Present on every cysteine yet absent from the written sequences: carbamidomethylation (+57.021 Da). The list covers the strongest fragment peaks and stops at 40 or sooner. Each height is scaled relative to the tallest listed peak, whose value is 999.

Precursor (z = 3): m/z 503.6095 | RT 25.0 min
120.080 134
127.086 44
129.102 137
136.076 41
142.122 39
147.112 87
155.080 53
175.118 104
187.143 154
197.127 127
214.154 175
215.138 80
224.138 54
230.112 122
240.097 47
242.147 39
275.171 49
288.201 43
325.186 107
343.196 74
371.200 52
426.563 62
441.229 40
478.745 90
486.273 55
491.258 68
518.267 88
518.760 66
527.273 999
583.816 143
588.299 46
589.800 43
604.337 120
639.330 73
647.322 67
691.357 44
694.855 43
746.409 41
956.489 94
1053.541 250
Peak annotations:
* 175.118 = y1
* 491.258 = y4
* 604.337 = y5
* 371.200 = y6(2+)
* 956.489 = y9
* 478.745 = y9(2+)
* 1053.541 = y10
* 527.273 = y10(2+)
* 583.816 = y11(2+)
* 215.138 = b2
* 343.196 = b3
* 441.229 = y8-18(2+)
* 518.267 = y10-18(2+)
* 518.760 = y10-17(2+)
* 639.330 = y12-17(2+)
* 197.127 = b2-18
* 325.186 = b3-18
* 187.143 = a2
* 127.086 = int(PG-28)
* 155.080 = int(PG)
* 214.154 = int(QL-28)
* 230.112 = int(TQ)
* 242.147 = int(QL)
Proposed sequence: LTQLPGTGHLQSTR - 99%
PTMs: none; Calculated monoisotopic mass: 1507.8107 Da; Mass error: -2.7 ppm; Intensity explained: 75%; Protein: Insulin-like receptor (daf-2, Q968Y9); Residues: 1780-1793; Taxon: Caenorhabditis elegans; Neutral mass: 1507.807 Da

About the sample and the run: Material from Caenorhabditis elegans was analysed. Recorded for this sample: material: embryos; treatment: heat stress (26 °C); extract: GFP-Trap immunoprecipitation. Enzymatic digestion was performed using trypsin. Spectra were acquired by HCD fragmentation; the instrument was Orbitrap Exploris 480.